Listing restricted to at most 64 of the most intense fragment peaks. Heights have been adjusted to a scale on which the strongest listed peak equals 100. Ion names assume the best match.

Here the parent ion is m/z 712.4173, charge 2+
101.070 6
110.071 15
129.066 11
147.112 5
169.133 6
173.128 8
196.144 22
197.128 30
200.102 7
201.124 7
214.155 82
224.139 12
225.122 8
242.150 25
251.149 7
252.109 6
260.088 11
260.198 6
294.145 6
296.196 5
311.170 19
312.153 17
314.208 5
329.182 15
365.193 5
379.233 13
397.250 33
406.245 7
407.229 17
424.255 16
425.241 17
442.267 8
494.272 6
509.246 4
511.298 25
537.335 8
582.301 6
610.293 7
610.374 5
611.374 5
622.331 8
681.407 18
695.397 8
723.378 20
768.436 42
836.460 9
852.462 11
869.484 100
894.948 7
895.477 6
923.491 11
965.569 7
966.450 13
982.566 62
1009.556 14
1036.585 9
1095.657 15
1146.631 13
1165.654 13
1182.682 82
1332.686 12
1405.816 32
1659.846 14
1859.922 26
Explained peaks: 147.112 [y1] | 260.198 [y2] | 397.250 [y3] | 511.298 [y4] | 610.374 [y5] | 681.407 [y6] | 768.436 [y7] | 869.484 [y8] | 982.566 [y9] | 1095.657 [y10] | 1182.682 [y11] | 242.150 [b2] | 329.182 [b3] | 442.267 [b4] | 494.272 [y4-NH3] | 852.462 [y8-NH3] | 1165.654 [y11-NH3] | 224.139 [b2-H2O] | 225.122 [b2-NH3] | 311.170 [b3-H2O] | 312.153 [b3-NH3] | 424.255 [b4-H2O] | 425.241 [b4-NH3] | 537.335 [b5-H2O] | 1009.556 [b10-H2O] | 1146.631 [b11-H2O] | 101.070 [a1] | 214.155 [a2] | 173.128 [internal IS-CO] | 201.124 [internal IS] | 251.149 [internal HL] | 252.109 [internal NH] | 296.196 [internal ISL-H2O] | 314.208 [internal ISL] | 365.193 [internal NHL] | 110.071 [immonium H]
Top candidate: QISLLTSAVNHLK
Probability: 0.99
Modifications: none
Chemical formula: C63H110N18O19
Explained intensity: 69%
Neutral mass: 1422.820 Da

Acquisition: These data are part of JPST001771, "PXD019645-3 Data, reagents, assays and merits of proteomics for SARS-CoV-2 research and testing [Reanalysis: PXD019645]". Conditions of this sample: material: cells. enzyme=trypsin. Instrument of acquisition: Orbitrap Fusion Lumos.